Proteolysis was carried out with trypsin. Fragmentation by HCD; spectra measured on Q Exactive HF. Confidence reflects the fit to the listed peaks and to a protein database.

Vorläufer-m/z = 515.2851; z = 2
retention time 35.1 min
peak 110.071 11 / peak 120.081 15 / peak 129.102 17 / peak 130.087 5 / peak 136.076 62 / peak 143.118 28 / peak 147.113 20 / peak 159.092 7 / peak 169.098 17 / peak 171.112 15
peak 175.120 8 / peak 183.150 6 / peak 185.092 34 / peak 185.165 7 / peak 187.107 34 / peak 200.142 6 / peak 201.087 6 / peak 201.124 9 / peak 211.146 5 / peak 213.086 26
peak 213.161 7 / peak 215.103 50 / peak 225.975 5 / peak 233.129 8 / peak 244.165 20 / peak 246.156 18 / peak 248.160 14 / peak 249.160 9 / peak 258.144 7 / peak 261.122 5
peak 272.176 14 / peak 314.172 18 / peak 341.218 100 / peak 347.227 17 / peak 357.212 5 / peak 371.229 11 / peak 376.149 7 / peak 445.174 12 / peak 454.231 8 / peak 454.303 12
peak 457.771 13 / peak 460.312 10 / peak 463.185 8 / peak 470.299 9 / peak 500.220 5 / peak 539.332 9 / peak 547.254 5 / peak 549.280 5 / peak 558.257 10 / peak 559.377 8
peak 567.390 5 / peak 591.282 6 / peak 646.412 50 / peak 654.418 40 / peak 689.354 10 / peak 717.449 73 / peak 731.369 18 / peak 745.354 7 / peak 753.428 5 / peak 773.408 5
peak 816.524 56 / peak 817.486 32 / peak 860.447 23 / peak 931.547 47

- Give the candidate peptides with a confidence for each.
  DPYSILPPK
Estimated confidence: 0.99
Also possible: none found

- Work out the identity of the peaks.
  129.102 (y1-H2O), 130.087 (y1-NH3), 136.076 (imm Y), 147.113 (y1), 185.092 (a2), 213.086 (b2), 244.165 (y2), 341.218 (y3), 376.149 (b3), 445.174 (b4-H2O), 454.303 (y4), 457.771 (y8 2+), 463.185 (b4), 558.257 (b5-H2O), 567.390 (y5), 654.418 (y6), 689.354 (b6), 817.486 (y7)
Further peaks fit a co-eluting peptide: VDVASVIVTK [z=2] - 215.103 (b2), 248.160 (y2), 314.172 (b3), 347.227 (y3), 460.312 (y4), 646.412 (y6), 717.449 (y7), 816.524 (y8), 931.547 (y9)